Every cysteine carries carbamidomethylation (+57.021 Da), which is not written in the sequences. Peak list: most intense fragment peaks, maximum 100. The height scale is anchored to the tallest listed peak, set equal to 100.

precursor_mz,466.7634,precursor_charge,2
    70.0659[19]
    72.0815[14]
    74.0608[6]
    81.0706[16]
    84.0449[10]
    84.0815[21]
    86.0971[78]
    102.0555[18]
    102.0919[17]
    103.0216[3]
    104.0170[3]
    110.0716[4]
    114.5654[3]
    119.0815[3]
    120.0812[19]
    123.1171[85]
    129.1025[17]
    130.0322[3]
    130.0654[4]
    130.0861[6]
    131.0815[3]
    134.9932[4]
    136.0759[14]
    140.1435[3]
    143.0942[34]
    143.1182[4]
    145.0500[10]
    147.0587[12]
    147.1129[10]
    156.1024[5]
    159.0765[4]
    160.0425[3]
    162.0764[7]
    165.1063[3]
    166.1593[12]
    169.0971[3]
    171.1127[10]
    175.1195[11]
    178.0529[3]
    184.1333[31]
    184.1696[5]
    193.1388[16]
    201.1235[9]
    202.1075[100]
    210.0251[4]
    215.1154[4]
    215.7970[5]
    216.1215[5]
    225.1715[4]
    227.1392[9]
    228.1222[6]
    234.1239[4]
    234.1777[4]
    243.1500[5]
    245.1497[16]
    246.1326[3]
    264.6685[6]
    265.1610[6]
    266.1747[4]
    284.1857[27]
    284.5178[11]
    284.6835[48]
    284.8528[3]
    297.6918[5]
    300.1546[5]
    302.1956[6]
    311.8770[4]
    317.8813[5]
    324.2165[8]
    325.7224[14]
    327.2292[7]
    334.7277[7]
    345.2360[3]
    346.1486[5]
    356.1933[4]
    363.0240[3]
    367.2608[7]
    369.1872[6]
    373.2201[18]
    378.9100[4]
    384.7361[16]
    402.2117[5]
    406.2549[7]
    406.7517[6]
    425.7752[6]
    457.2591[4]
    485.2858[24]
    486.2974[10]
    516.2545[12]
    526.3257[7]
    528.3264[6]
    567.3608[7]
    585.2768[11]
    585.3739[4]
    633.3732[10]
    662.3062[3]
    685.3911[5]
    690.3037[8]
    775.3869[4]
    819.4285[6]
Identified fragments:
| m/z | ion |
|---|---|
| 175.1195 | y1 +R |
| 373.2201 | y3 +PT |
| 486.2974 | y4 +I |
| 633.3732 | y5 +F |
| 819.4285 | y7 +GE |
| 171.1127 | b2 +LG |
| 300.1546 | b3 +E |
| 356.1933 | y3-NH3 |
| 143.1182 | a2 |
| 70.0659 | P immonium |
| 74.0608 | T immonium |
| 84.0449 | E-H2O immonium |
| 86.0971 | L/I immonium |
| 102.0555 | E immonium |
| 120.0812 | F immonium |
Interpretation: LGEFIPTR (prob. 0.99)
Modified residues: none | Chemical formula: C43H69N11O12 | Precursor error: -0.5 ppm | Explained intensity: 21% | Species: Ectocarpus siliculosus | Measured neutral mass: 931.512 Da | Order not shown by the fragments: P6-T7

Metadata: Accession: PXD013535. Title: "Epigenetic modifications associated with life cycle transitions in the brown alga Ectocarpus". Source species: Ectocarpus siliculosus. The sample: strain: Ec32; material: histones from isolated nuclei; extract: acid-extracted histones, SDS-PAGE gel band, protease digest. Digest: trypsin. Instrument used: Q Exactive HF-X. Fragmentation used: HCD.